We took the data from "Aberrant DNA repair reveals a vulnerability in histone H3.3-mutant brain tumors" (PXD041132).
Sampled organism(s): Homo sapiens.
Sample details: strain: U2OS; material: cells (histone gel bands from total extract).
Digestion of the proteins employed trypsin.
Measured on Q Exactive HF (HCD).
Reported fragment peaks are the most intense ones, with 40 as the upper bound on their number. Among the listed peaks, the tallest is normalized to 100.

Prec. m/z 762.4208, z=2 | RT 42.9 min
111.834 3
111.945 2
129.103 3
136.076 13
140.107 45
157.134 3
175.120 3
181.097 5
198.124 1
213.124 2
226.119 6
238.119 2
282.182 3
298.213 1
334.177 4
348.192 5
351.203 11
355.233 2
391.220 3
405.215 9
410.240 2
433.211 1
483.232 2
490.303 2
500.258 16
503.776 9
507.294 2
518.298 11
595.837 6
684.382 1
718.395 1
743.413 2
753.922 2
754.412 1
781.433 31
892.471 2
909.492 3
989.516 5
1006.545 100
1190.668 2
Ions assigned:
136.076 → Y immonium
175.120 → y1+
198.124 → PQ-CO internal
226.119 → PQ internal
282.182 → K[Propionyl]P internal
334.177 → b3+
348.192 → YK[Propionyl] internal
391.220 → y6++
405.215 → GYK[Propionyl] internal
410.240 → K[Propionyl]PQ internal
483.232 → y4-NH3+
490.303 → a4+
500.258 → y4+
503.776 → y8++
507.294 → K[Propionyl]PQP internal
518.298 → b4+
595.837 → y9++
684.382 → y5+
743.413 → b6+
781.433 → y6+
892.471 → y7-NH3+
909.492 → y7+
989.516 → y8-NH3+
1006.545 → y8+
1190.668 → y9+
Suggested sequence: IGYK[Propionyl]PQPK[Propionyl]PNNR, 90%
PTMs: propionylation on K4 and propionylation on K8
Share of listed intensity explained: 74%
Bond coverage: 7 of 11
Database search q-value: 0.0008
Protein: Anaphase-promoting complex subunit CDC26 (CDC26, Q8NHZ8)
Protein positions: 65-76
Neutral mass: 1522.827 Da
Order not fixed by the main ion series: I1-Y3, P9-N11